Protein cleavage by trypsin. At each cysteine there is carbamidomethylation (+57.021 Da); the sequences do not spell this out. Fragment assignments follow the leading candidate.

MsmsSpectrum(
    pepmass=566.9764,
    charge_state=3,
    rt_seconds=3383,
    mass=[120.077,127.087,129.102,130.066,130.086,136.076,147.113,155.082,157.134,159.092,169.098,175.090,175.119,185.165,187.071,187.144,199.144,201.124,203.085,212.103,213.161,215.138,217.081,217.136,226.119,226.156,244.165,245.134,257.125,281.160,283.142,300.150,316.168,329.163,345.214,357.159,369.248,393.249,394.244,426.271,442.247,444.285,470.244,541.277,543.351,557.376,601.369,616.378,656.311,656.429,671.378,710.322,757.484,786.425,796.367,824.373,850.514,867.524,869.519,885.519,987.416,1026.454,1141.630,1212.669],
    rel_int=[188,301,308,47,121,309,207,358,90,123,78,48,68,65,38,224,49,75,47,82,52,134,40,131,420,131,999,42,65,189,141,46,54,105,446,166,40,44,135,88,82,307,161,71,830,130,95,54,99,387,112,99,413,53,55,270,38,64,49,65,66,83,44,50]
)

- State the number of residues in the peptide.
  A total of 17 residues.

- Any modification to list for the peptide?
  No.

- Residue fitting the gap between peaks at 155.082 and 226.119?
  The gap comes to 71.037. The residue that fits is alanine (A), residue mass 71.037.

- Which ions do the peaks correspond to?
  147.113 = y1; 244.165 = y2; 345.214 = y3; 444.285 = y4; 543.351 = y5; 656.429 = y6; 757.484 = y7; 155.082 = b2; 226.119 = b3; 357.159 = b4; 470.244 = b5; 541.277 = b6; 656.311 = b7; 129.102 = y1-H2O; 130.086 = y1-NH3; 226.156 = y2-H2O; 426.271 = y4-H2O; 867.524 = y8-H2O; 796.367 = b9-H2O; 1026.454 = b11-NH3; 127.087 = a2; 329.163 = a4; 442.247 = a5; 169.098 = int PA; 175.090 = int AM-CO; 185.165 = int IV-CO; 187.071 = int AD; 187.144 = int TI-CO; 199.144 = int VV; 201.124 = int VT; 203.085 = int AM; 213.161 = int IV; 215.138 = int TI; 217.136 = int ML-CO; 245.134 = int ML; 316.168 = int AML

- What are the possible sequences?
  GPAMLADGTQTIVVTPK
Match probability: 99%
Not ruled out: none in contention

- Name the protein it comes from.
  5-oxoprolinase (SMACR_03136, A0A8S8ZXX1), residues 728 to 744.

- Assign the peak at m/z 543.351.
  m/z 543.351 is assigned as y5, that is, the last 5 residues (VVTPK), charge 1+.